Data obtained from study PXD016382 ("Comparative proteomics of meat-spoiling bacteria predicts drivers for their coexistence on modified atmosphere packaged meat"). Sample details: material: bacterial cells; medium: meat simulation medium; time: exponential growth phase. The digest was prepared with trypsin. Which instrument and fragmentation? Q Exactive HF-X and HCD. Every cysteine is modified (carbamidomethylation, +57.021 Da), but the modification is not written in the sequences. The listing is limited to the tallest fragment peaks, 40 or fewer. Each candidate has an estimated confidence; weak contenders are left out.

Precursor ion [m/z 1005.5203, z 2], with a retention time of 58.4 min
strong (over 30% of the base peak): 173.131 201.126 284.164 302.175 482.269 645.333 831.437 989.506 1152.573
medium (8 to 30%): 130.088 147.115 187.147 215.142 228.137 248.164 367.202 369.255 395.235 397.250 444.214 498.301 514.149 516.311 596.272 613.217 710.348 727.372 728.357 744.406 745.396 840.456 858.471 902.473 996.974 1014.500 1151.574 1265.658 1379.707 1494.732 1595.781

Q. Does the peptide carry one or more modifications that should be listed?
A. No, none.

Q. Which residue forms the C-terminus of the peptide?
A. Residue: lysine (K).

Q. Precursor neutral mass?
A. Taking the proton mass 1.00728 off the m/z and then multiplying by 2 gives 2009.026 Da.

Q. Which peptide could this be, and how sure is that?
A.
#1 SLTLTDNLYSASVYSFTK, probability 99%

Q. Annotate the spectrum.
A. y10 1152.573 | y9 989.506 | b3 302.175 | b3-H2O 284.164 | y5 645.333 | b2 201.126 | y4 482.269 | a2 173.131 | y7 831.437 | y14 1595.781 | b4-H2O 397.250 | y8 902.473 | internal LT 215.142 | y13 1494.732 | internal LT-CO 187.147 | y1 147.115 | y2 248.164 | y12 1379.707 | y11 1265.658 | b8 858.471 | y3 395.235 | y6 744.406 | b7-NH3 728.357 | internal NL 228.137 | internal LTDN 444.214 | b8-H2O 840.456 | b7-H2O 727.372 | b5-H2O 498.301 | b5 516.311 | y1-NH3 130.088